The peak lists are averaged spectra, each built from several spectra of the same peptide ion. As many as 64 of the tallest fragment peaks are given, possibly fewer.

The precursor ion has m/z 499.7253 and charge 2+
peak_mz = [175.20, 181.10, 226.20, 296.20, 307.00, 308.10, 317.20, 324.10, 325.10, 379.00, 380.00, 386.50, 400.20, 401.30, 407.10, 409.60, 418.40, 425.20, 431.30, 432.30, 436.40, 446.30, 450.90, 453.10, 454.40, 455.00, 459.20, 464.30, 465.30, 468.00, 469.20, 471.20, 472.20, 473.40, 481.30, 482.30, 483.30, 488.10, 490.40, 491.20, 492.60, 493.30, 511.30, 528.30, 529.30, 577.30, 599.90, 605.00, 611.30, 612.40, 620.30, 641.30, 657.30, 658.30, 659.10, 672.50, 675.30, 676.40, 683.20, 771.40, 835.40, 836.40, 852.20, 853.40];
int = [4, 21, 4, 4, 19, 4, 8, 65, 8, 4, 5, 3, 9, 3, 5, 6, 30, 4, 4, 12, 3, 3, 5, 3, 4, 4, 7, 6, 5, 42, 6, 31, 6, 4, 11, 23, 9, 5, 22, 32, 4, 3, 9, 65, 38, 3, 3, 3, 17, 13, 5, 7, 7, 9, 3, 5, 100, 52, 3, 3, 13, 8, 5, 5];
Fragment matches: 675.30 y6, 528.30 y5, 324.10 b2, 676.40 y6 13C, 491.20 parent-H2O²⁺, 471.20 b3, 418.40 y7²⁺, 835.40 y7, 511.30 y5-NH3, 658.30 y6-NH3, 317.20 y3, 836.40 y7 13C, 657.30 y6-H2O, 472.20 b3 13C, 431.30 y4, 453.10 b3-H2O
Matches:
1) YC[+57.0215]M[+15.9949]PNGLK, probability 0.99
Molecular formula: C42H67N11O13S2; Calculated monoisotopic mass: 997.4361 Da; Intensity explained: 53%; Bonds covered: 5 of 7; Order not fixed by the main ion series: G6-K8

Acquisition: The biological source of the sample is Schizosaccharomyces pombe. Fragmented by CID. The fragment scans are low resolution (about ±0.5 m/z).